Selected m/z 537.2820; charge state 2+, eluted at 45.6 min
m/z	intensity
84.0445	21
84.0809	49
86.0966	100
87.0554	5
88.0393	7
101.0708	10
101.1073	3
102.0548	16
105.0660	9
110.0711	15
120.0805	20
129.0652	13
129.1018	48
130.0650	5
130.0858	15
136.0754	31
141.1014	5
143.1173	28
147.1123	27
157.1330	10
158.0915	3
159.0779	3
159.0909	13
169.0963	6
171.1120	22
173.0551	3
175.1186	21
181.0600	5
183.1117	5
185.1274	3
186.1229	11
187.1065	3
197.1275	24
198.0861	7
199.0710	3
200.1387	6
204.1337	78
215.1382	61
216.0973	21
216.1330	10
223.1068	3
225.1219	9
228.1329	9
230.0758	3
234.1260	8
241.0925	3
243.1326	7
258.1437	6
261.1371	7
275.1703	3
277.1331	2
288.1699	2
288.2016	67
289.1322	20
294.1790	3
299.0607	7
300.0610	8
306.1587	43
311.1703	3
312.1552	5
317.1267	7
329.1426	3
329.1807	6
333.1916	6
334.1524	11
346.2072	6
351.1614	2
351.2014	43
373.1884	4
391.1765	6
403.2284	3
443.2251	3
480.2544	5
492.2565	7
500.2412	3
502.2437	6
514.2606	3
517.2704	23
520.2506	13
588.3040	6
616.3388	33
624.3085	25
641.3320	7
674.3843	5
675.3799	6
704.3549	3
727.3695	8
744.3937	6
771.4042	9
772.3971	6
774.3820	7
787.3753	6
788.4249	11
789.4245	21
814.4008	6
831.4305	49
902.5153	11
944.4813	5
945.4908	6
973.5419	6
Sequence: EISQVNDIR (confidence 99%)
Modified residues: none
Formula: C44H76N14O17
Theoretical neutral mass: 1072.5513 Da
Error: -1.7 ppm
Neutral mass: 1072.549 Da
Ion assignments:
- 84.0445: immonium E-H2O
- 86.0966: immonium L/I
- 87.0554: immonium N
- 88.0393: immonium D
- 101.0708: immonium Q
- 102.0548: a1
- 158.0915: y1-NH3
- 175.1186: y1
- 215.1382: a2
- 225.1219: b2-H2O
- 243.1326: b2
- 288.2016: y2
- 311.1703: ISQ-H2O internal
- 312.1552: b3-H2O
- 329.1426: VND internal
- 329.1807: ISQ internal
- 403.2284: y3
- 500.2412: y4-NH3
- 517.2704: y4
- 616.3388: y5
- 727.3695: y6-NH3
- 744.3937: y6
- 814.4008: y7-NH3
- 831.4305: y7

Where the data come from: Sample species: Mytilus edulis. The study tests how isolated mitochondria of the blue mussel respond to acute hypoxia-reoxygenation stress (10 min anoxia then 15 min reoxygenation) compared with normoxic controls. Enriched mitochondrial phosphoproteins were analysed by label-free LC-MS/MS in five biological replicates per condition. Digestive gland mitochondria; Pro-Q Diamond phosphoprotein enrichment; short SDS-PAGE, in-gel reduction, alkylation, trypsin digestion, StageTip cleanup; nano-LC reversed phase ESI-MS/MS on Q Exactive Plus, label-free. Sample details: material: digestive gland mitochondria; extract: phosphoprotein enrichment; treatment: normoxic control. The peptides result from digestion with trypsin.